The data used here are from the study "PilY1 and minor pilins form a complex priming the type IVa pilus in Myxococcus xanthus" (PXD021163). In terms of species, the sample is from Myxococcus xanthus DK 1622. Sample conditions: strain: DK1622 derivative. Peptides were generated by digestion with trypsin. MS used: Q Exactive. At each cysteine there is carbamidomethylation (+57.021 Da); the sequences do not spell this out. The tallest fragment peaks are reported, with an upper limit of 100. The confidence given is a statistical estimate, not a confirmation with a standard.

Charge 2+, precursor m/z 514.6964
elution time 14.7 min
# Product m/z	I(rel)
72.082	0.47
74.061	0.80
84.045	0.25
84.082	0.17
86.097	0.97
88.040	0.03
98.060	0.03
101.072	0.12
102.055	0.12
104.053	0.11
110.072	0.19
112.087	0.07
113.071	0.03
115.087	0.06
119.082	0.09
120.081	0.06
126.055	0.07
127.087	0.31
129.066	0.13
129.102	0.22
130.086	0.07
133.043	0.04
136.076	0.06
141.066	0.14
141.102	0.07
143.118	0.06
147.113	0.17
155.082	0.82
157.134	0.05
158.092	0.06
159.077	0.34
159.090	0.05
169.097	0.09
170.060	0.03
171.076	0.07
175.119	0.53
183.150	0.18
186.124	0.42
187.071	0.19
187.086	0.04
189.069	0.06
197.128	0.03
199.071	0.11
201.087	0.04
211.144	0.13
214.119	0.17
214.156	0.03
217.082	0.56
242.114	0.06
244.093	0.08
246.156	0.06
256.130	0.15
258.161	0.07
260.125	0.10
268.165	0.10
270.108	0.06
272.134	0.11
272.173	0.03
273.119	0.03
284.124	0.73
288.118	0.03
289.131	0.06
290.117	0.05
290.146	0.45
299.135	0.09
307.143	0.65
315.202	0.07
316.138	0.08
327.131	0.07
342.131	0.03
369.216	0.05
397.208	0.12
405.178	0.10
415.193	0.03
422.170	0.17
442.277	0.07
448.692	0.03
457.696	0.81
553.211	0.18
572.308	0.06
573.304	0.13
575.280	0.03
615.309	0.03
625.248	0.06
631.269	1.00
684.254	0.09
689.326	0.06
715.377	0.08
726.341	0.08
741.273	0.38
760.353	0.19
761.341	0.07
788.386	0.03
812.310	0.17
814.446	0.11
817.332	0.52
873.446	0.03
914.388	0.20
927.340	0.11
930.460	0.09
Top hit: TN[Deamidated]AGMMDCK, very strong
Mods: deamidation on N2
Chemical formula: C38H65N11O16S3
Theoretical neutral mass: 1027.3773 Da
Precursor error: +0.9 ppm
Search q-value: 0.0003
Protein: Elongation factor Ts (tsf, Q1D1I0)
Position in protein: 16-24
Precursor neutral mass: 1027.378 Da
Order not shown by the fragments: none
Fragment matches: 147.113 = y1, 307.143 = y2, 422.170 = y3, 553.211 = y4, 684.254 = y5, 741.273 = y6, 812.310 = y7, 927.340 = y8, 217.082 = b2, 288.118 = b3, 129.102 = y1-H2O, 130.086 = y1-NH3, 289.131 = y2-H2O, 290.117 = y2-NH3, 199.071 = b2-H2O, 270.108 = b3-H2O, 327.131 = b4-H2O, 74.061 = a1, 260.125 = a3, 244.093 = internal-N[Deamidated]AG, 84.082 = immonium K-NH3, 88.040 = immonium D, 104.053 = immonium M, 133.043 = immonium C(cam)